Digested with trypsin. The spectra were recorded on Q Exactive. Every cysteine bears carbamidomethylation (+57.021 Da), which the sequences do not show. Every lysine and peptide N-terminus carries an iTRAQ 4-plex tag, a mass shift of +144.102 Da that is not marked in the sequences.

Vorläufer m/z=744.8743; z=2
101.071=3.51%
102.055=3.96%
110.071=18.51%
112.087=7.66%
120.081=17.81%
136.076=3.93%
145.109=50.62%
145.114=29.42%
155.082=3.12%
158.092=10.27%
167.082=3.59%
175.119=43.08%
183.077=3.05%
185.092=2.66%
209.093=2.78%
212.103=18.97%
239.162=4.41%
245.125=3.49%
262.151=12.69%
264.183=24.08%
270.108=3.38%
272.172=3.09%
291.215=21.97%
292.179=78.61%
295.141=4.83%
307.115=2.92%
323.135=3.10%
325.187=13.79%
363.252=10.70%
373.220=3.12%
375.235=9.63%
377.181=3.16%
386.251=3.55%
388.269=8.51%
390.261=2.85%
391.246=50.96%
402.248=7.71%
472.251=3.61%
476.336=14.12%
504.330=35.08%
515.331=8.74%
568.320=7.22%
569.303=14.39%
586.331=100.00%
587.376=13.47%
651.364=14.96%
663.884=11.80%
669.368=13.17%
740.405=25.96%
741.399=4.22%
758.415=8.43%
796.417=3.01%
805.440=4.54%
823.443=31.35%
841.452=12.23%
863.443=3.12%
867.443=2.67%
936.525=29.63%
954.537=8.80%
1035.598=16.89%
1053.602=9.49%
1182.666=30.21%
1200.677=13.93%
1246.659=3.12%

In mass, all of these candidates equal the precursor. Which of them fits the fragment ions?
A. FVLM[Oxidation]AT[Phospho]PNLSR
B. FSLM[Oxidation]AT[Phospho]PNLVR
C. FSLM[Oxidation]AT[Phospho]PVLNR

A

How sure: 99%
Matched peaks: 586.33 is y5, 292.18 is b1, 391.25 is b2, 145.11 is intact tag, 175.12 is y1, 504.33 is b3, 740.41 is y7-H3PO4, 264.18 is a1, 212.10 is int. PN, 120.08 is F immonium, 651.36 is b4, 569.30 is y5-NH3, 476.34 is a3, 325.19 is int. PNL, 669.37 is y6-H3PO4, 262.15 is y2, 363.25 is a2, 158.09 is y1-NH3, 375.24 is y3, 112.09 is R-NH3 immonium, 568.32 is y5-H2O, 805.44 is b6-H3PO4, 472.25 is y4-NH3, 245.13 is y2-NH3